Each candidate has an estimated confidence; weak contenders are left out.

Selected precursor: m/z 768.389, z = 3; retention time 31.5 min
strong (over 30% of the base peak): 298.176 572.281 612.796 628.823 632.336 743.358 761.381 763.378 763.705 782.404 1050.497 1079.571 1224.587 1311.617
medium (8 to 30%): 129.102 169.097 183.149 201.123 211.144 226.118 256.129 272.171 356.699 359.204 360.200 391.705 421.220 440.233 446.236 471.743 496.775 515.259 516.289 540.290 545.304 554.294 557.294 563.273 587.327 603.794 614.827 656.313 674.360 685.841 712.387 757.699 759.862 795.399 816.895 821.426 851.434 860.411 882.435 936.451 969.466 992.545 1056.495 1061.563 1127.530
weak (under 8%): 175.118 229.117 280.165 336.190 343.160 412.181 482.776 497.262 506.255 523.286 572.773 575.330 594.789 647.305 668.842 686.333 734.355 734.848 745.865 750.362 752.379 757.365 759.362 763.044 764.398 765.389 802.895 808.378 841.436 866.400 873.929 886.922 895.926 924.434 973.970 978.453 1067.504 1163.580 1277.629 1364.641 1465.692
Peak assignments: 169.097: int. PA; 175.118: y(1); 183.149: int. PL-28; 201.123: a(2); 211.144: int. PL; 226.118: int. PQ; 229.117: b(2); 256.129: int. SPA; 272.171: y(2); 280.165: int. PLS-18; 298.176: int. PLS; 343.160: int. SPAS; 359.204: y(3); 391.705: b(7)^2; 440.233: b(8)^2; 446.236: y(4); 496.775: b(9)^2; 523.286: int. PQPLS; 540.290: b(10)^2; 545.304: y(5); 557.294: b(5); 603.794: y(12)-18^2; 612.796: y(12)^2; 632.336: y(6); 647.305: y(13)-18^2; 656.313: y(13)^2; 752.379: y(15)-18^2; 761.381: y(15)^2; 764.398: b(7)-18; 782.404: b(7); 795.399: y(7); 816.895: y(16)-17^2; 873.929: y(17)^2; 882.435: y(8); 969.466: y(9); 973.970: y(19)^2; 992.545: b(9); 1056.495: y(10); 1061.563: b(10)-18; 1079.571: b(10); 1127.530: y(11); 1224.587: y(12); 1311.617: y(13)
Likeliest peptide: DIKAEPQPLSPASSSYSVSSPR
Reliability: firm
Formula: C99H159N27O36 | Monoisotopic mass: 2302.1441 Da | Order not fixed by the main ion series: D1-I2, A4-E5, P6-Q7
Likely co-fragmented peptide: RLTGFHETSNINDFSAGVANR (3+, m/z 769.38): 360.200: y(3); 516.289: y(5); 575.330: b(5); 587.327: y(6); 674.360: y(7); 712.387: b(6); 821.426: y(8); 841.436: b(7); 936.451: y(9); 1050.497: y(10); 1163.580: y(11); 1277.629: y(12)

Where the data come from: Sample conditions: run type: standard. The peptide ions were fragmented by HCD. No biological sample was used; the peptides were synthesised.